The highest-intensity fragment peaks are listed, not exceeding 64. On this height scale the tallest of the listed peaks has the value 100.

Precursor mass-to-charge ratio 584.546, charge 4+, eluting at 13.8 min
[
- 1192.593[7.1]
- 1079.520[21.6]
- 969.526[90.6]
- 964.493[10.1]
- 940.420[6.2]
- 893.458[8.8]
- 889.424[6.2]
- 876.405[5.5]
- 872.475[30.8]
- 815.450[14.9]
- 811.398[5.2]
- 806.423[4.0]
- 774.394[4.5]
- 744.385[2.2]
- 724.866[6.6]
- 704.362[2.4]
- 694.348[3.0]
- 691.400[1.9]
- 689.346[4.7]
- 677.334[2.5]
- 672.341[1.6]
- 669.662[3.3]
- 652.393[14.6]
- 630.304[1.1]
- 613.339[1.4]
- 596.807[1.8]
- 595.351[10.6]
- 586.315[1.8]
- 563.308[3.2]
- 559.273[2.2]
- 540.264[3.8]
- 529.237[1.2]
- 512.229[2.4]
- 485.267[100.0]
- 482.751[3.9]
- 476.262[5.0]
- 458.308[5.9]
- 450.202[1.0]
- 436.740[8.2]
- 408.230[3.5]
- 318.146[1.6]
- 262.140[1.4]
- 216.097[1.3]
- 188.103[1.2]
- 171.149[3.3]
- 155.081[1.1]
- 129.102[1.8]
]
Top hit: NTLSDEKVAGQIDASDKSTIDK
Reliability: very high
Not ruled out: none in contention
Molecular formula: C96H163N27O40
Residues whose order the peaks leave open: N1-T2, S4-K7, G10-Q11, S18-I20, D21-K22
Matched peaks: 1079.52 is y10 | 964.49 is y9 | 893.46 is y8 | 724.87 is y14(2+) | 689.35 is y13(2+) | 774.39 is y15(2+) | 806.42 is y7 | 482.75 is y9(2+) | 540.26 is y10(2+) | 669.66 is y19(3+) | 563.31 is y5 | 677.33 is b13-H2O(2+) | 691.40 is y6 | 129.10 is y1-H2O | 596.81 is y11(2+) | 262.14 is y2 | 216.10 is b2 | 188.10 is a2

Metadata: organism=Polytomella sp. SAG 198.80. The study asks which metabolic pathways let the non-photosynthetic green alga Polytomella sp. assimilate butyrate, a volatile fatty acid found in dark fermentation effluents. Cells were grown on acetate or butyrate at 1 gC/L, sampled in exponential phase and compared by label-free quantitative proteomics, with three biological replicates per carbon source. Sample details: strain: SAG 198.80; material: cells; medium: HBP medium with butyrate (1 gC/L); time: exponential growth phase. Digestion: trypsin. The instrument in this experiment was Q Exactive HF.